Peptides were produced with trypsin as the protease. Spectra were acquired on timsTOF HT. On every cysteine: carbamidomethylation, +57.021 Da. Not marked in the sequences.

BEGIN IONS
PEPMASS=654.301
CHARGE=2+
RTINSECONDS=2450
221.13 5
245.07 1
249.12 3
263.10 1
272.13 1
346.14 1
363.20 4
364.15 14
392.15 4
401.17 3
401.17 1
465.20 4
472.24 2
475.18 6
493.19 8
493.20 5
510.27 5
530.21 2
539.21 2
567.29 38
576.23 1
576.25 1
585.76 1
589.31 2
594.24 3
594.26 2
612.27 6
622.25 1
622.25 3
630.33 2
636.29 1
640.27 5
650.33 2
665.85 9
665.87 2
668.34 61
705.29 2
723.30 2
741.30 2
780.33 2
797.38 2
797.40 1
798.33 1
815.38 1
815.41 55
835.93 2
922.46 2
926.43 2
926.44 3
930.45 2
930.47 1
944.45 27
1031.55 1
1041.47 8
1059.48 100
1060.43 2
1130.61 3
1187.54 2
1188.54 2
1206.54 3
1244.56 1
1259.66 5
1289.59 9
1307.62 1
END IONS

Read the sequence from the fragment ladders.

For precursor m/z 654.301 and charge 2+: neutral mass 1306.587 Da.

With water plus a proton (19.018) as the starting point, the y ladder from the C-terminus reads:
y? 363.20: +344.18 = an unassigned stretch
y? 510.27: +147.07 = F
y? 567.29: +57.02 = G
y? 668.34: +101.05 = T
y? 815.41: +147.07 = F
y? 944.45: +129.04 = E
y? 1059.48: +115.03 = D
y? 1206.54: +147.06 = F
MH+ - last y ion: 101.05 = T

b series (read from the N-terminus; start 1.007, a proton):
b2 249.12: +248.11 = perhaps F + T (order unknown)
b3 364.15: +115.03 = D
b4 493.19: +129.04 = E
b5 640.27: +147.08 = F
b6 741.30: +101.03 = T
b7 798.33: +57.03 = G

The steps fix TFDEFTGF{344.18}, where a mass stands for residues that they leave open.

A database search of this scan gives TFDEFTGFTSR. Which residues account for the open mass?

344.18 = TSR (calculated 344.181)
Calculated mass 1306.583 Da; observed 1306.587 Da.

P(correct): 99%
Interpreted peaks: 1059.48 = y9 | 668.34 = y6 | 815.41 = y7 | 567.29 = y5 | 944.45 = y8 | 364.15 = b3 | 1041.47 = y9-H2O | 493.19 = b4 | 475.18 = b4-H2O | 612.27 = a5 | 640.27 = b5 | 510.27 = y4 | 221.13 = a2 | 363.20 = y3 | 465.20 = a4 | 392.15 = int(FDE) | 926.44 = y8-H2O | 622.25 = b5-H2O | 1206.54 = y10 | 249.12 = b2 | 650.33 = y6-H2O | 723.30 = b6-H2O | 1188.54 = y10-H2O | 539.21 = int(FDEF) | 741.30 = b6 | 797.40 = y7-H2O | 263.10 = int(FD) | 798.33 = b7 | 346.14 = b3-H2O
Apparently also in the isolation window: VGDEVEAEVLTLDREER/3 at m/z 653.66, with 401.17 = b4 | 1031.55 = y8 | 1130.61 = y9 | 1259.66 = y10